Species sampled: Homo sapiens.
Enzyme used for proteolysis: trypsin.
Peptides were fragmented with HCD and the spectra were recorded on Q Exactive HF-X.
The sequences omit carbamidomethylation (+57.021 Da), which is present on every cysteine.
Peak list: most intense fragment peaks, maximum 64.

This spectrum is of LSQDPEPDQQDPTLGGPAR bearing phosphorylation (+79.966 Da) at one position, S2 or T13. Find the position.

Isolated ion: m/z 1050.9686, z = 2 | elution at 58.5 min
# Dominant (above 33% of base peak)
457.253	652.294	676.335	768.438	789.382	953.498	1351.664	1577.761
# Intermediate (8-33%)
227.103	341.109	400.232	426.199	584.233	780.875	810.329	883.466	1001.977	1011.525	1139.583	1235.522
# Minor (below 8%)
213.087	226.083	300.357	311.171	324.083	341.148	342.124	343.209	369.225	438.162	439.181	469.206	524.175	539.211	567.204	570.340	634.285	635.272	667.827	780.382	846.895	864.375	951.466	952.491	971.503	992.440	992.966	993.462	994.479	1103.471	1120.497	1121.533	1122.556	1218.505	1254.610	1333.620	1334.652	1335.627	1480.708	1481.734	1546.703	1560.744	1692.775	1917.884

The modification is assigned to S2: LS[+79.9663]QDPEPDQQDPTLGGPAR. Compatible with y(13)++ at 676.335, y(8) at 768.438 and y(13) at 1351.664: S2. Not compatible: T13.

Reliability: very high, 99%
Assignments:
213.09  int DP
227.10  int PE
311.17  b(3)-H3PO4
341.15  int QDP
343.21  y(3)
400.23  y(4)
426.20  b(4)-H3PO4
439.18  int DPEP
457.25  y(5)
469.21  int PDQQ
524.18  b(4)
570.34  y(6)
584.23  int PDQQD
652.29  b(6)-H3PO4
667.83  y(13)-NH3++
676.34  y(13)++
768.44  y(8)
780.38  y(15)-H2O++
780.88  y(15)-NH3++
789.38  y(15)++
846.90  y(16)++
864.38  b(8)-H3PO4
883.47  y(9)
992.44  b(9)-H3PO4
1001.98  p-H3PO4++
1011.53  y(10)
1120.50  b(10)-H3PO4
1122.56  y(11)-NH3
1139.58  y(11)
1235.52  b(11)-H3PO4
1254.61  y(12)
1351.66  y(13)
1480.71  y(14)
1546.70  b(14)-H3PO4
1560.74  y(15)-NH3
1577.76  y(15)
1692.78  y(16)